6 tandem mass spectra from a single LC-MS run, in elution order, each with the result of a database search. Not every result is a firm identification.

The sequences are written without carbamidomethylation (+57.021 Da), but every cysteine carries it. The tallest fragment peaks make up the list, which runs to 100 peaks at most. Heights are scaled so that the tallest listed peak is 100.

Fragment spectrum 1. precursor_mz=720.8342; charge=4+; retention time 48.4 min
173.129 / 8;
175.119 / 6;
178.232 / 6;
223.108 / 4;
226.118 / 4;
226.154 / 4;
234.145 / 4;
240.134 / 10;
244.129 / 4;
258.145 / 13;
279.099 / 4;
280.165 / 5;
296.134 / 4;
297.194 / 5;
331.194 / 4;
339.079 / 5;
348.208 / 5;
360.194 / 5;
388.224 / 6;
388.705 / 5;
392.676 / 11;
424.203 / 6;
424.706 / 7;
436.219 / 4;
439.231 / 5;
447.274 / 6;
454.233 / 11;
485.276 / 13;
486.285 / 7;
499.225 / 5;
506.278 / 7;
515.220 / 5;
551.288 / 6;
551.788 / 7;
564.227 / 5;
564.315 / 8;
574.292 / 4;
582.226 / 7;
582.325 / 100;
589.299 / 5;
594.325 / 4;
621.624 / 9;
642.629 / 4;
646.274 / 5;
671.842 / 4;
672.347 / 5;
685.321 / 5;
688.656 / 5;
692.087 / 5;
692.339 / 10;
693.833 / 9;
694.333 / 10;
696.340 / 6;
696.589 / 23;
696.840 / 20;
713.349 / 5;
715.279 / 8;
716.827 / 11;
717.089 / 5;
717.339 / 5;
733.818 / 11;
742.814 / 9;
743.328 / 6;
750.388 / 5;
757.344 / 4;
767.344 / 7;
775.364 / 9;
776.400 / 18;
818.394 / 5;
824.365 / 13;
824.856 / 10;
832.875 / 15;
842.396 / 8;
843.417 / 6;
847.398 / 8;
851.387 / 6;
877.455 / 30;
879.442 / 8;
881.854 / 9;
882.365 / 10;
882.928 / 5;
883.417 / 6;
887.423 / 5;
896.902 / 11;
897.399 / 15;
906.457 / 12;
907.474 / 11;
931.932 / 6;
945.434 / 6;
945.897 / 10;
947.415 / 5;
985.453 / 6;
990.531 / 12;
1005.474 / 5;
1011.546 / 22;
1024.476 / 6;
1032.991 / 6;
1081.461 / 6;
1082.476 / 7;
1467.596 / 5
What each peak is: 234.15: y2, 331.19: y3, 388.22: y4, 485.28: y5, 582.33: y6, 360.19: y7^2, 776.40: y8, 388.71: y8^2, 877.46: y9, 439.23: y9^2, 990.53: y10, 258.15: b2, 499.23: b8^2, 742.81: b13^2, 881.85: b15^2, 945.90: b16^2, 1081.46: b19^2, 564.32: y6-H2O, 551.29: y11-NH3^2, 240.13: b2-H2O, 1467.60: b13-NH3, 693.83: b13-H3PO4^2, 733.82: b13-H2O^2, 775.36: b14-H3PO4^2, 832.88: b15-H3PO4^2, 896.90: b16-H3PO4^2, 696.34: p-H3PO4^4, 296.13: int(TGH), 436.22: int(PPGPS), 551.79: y11-NH3^2 iso1, 694.33: b13-H3PO4^2 iso1, 897.40: b16-H3PO4^2 iso1
What it could be:
- KESLS(+79.97)ESRDLDGSYDQLTGHPPGPSK | 35%
- KES(+79.97)LSESRDLDGSYDQLTGHPPGPSK | 30%
- KESLSES(+79.97)RDLDGSYDQLTGHPPGPSK | 20%
- KESLSESRDLDGS(+79.97)YDQLTGHPPGPSK | 15%
Protein match: Kv channel-interacting protein 2 (Kcnip2, Q3YAB3)
Protein positions: 7-32
Neutral mass: 2879.308 Da

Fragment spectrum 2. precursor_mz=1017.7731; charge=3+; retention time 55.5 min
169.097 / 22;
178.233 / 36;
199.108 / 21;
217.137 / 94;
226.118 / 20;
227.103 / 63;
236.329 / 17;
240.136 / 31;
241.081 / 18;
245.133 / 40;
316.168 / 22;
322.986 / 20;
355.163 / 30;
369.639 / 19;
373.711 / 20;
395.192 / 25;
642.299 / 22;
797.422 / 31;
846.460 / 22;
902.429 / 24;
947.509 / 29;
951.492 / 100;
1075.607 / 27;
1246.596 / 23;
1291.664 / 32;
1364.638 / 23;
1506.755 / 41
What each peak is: 846.46: y7, 947.51: y8, 1075.61: y9, 1291.66: y11, 1506.76: y13, 245.13: b2, 316.17: b3, 217.14: a2
What it could be:
- MLAESDDS(+79.97)GDEESVSQTDKTELQSTLR | 35%
- MLAES(+79.97)DDSGDEESVSQTDKTELQSTLR | 30%
- MLAESDDSGDEES(+79.97)VSQTDKTELQSTLR | 20%
- none of these | 15%
Protein match: Oxysterol-binding protein 1 (Osbp, Q3B7Z2)
Protein positions: 184-210
Neutral mass: 3050.297 Da

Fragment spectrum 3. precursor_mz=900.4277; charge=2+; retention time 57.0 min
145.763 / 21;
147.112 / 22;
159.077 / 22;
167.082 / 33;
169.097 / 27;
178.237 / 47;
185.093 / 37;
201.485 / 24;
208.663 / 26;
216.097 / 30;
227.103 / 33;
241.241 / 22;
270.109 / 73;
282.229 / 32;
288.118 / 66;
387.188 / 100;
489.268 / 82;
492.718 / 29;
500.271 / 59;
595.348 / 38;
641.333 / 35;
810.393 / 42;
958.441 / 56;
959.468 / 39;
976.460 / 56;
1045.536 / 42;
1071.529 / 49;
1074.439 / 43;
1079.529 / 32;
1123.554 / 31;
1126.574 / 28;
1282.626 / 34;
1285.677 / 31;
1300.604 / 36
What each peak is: 1300.60: y11, 159.08: b2, 288.12: b3, 387.19: b4, 500.27: b5, 270.11: b3-H2O
What it could be:
- TGEVLHEVS(+79.97)NGSVVHR | 50%
- TGEVLHEVSNGS(+79.97)VVHR | 40%
Protein match: Zinc finger MYM-type protein 3 (Zmym3, Q9JLM4)
Protein positions: 417-432
Neutral mass: 1798.841 Da

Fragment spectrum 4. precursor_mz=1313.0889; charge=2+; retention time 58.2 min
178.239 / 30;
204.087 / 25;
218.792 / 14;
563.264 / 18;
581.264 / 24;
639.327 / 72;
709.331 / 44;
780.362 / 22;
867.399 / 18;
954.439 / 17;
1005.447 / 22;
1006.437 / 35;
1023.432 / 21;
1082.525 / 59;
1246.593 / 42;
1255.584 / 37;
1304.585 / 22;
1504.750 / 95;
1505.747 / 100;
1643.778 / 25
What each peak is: 639.33: y5, 1082.53: y10, 1504.75: y14, 581.26: b6, 709.33: b7, 780.36: b8, 867.40: b9, 954.44: b10, 563.26: b6-H2O, 1023.43: b11-H3PO4, 1304.59: p-NH3^2, 1505.75: y14 iso1
What it could be:
- ETAAAHQASSS(+79.97)PPIDAATAEPYGFR | 80%
- ETAAAHQASS(+79.97)SPPIDAATAEPYGFR | 5%
Protein match: Microtubule-associated protein 1B (Map1b, P14873)
Protein positions: 1805-1829
Neutral mass: 2624.163 Da

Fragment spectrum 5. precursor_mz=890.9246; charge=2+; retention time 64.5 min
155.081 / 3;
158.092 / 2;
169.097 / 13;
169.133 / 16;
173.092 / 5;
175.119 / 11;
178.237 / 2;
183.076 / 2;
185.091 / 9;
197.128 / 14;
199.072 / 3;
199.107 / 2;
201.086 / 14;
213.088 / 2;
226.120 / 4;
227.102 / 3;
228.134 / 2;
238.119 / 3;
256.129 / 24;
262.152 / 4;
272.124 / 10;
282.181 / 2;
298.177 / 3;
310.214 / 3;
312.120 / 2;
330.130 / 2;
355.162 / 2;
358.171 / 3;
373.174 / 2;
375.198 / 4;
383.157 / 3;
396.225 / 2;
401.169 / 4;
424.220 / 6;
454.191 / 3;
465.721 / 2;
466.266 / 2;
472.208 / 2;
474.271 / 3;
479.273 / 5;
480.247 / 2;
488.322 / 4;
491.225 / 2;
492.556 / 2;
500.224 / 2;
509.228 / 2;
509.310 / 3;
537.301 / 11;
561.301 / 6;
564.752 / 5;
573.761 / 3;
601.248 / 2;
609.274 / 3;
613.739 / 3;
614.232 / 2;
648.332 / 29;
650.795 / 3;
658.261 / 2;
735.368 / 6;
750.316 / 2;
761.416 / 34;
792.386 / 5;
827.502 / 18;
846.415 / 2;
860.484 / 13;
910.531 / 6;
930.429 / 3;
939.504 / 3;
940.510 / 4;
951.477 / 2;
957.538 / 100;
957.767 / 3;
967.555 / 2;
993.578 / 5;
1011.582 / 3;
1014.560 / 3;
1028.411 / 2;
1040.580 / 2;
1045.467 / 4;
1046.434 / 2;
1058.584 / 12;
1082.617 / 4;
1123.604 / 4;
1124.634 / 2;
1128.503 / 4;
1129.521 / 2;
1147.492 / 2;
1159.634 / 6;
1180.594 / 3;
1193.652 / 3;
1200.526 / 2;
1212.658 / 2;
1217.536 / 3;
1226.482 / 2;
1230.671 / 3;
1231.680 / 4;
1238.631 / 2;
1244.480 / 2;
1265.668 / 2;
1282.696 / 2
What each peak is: 175.12: y1, 262.15: y2, 488.32: y4, 827.50: y7, 1180.59: y10, 201.09: b2, 272.12: b3, 401.17: b4, 472.21: b5, 601.25: b6, 158.09: y1-NH3, 910.53: y8-H3PO4, 1011.58: y9-H3PO4, 1082.62: y10-H3PO4, 1282.70: y12-H3PO4, 846.42: y15-H2O^2, 183.08: b2-H2O, 383.16: b4-H2O, 454.19: b5-H2O, 173.09: a2, 373.17: a4
What it could be:
- AEAEAEATT(+79.97)PIELISR | 95%
Modified residues: phosphorylation on T9
Protein match: Protein turtle homolog B (Igsf9b, E9PZ19)
Protein positions: 837-852
Neutral mass: 1779.835 Da
Order taken from the database: A1-E2, A7-T9, P10-E12

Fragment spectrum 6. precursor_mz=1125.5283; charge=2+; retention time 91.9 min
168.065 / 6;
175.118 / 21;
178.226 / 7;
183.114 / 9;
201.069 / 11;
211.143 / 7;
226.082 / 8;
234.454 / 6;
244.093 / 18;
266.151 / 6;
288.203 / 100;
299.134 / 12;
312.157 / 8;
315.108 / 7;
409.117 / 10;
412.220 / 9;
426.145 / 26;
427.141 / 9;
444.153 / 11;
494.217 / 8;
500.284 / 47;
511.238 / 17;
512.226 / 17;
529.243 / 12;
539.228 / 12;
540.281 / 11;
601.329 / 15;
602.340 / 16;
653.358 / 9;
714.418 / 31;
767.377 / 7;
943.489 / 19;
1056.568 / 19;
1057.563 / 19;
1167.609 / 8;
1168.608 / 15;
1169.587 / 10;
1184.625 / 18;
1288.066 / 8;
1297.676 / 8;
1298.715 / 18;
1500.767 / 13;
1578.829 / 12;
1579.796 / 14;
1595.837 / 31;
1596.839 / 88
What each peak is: 175.12: y1, 288.20: y2, 500.28: y4, 601.33: y5, 714.42: y6, 943.49: y8, 1056.57: y9, 1184.63: y10, 1595.84: y14, 244.09: b2, 1167.61: y10-NH3, 1578.83: y14-NH3, 226.08: b2-H2O, 444.15: b4-H3PO4, 211.14: int(LP), 299.13: int(PSN), 412.22: int(LPSN), 540.28: int(PSNLQ), 653.36: int(PSNLQL), 1057.56: y9 iso1
What it could be:
- ENMS(+79.97)LPSNLQLNDLTPDLR | 95%
Modified residues: phosphorylation on S4
Protein match: Transmembrane protein 25 (Tmem25, Q9DCF1)
Protein positions: 294-312
Neutral mass: 2249.042 Da
Order taken from the database: E1-N2, M3-L5, P6-L9, N12-D13, P16-D17

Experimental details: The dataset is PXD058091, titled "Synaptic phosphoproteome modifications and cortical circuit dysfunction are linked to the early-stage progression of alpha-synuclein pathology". Species of origin: Mus musculus. Cortex homogenized in ammonium bicarbonate with inhibitors, acetone precipitated, reduced/alkylated (iodoethanol), barocycler trypsin digestion, C18 desalting, PolyMAC phosphopeptide enrichment; nanoLC C18 160-min gradient, Orbitrap Fusion Lumos DDA HCD. Conditions of this sample: strain: C57; material: sensorimotor cortex homogenate; treatment: alpha-synuclein preformed fibrils; time: 3 months post-injection; extract: phosphopeptide enrichment (PolyMAC). The proteins underwent trypsin digestion. Instrument used: Orbitrap Fusion Lumos. Fragmentation used: HCD.